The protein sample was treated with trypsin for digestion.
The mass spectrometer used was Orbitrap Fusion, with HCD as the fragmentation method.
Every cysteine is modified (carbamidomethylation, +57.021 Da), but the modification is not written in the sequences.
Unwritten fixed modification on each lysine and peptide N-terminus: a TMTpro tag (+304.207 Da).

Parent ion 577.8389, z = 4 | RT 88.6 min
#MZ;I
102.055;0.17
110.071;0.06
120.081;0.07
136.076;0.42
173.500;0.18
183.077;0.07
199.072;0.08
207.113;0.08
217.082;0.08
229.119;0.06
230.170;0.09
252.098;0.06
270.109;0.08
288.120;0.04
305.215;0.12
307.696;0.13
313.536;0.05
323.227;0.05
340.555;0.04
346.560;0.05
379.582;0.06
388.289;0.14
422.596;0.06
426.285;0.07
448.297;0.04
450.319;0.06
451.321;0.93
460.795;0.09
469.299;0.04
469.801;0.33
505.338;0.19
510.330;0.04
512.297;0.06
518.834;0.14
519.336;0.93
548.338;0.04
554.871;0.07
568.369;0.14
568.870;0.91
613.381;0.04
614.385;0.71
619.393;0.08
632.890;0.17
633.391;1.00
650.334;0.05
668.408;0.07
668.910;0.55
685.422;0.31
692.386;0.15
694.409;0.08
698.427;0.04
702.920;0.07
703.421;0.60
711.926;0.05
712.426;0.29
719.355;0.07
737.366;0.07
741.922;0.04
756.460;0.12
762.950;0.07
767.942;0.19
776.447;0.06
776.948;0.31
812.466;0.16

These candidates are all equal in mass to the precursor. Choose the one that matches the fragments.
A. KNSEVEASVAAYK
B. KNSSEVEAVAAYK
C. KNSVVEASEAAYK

Pick C, KNSVVEASEAAYK. Matching b and y ions: 9 for A, 9 for B and 14 for C.

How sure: 99%
Ion assignments: 633.39 -> b6^2, 451.32 -> y1, 519.34 -> b4^2, 568.87 -> b5^2, 614.39 -> y2, 703.42 -> b8-18^2, 668.91 -> b7^2, 136.08 -> immonium Y, 469.80 -> b3^2, 776.95 -> b9^2, 685.42 -> y3, 712.43 -> b8^2, 767.94 -> b9-18^2, 102.06 -> immonium E, 812.47 -> b10^2, 307.70 -> y2^2, 756.46 -> y4, 305.22 -> tag ion, 460.80 -> b3-18^2, 217.08 -> internal-SE, 270.11 -> internal-EAS-18, 199.07 -> internal-SE-18, 426.29 -> b2^2, 229.12 -> internal-VE, 288.12 -> internal-EAS, 510.33 -> b4-18^2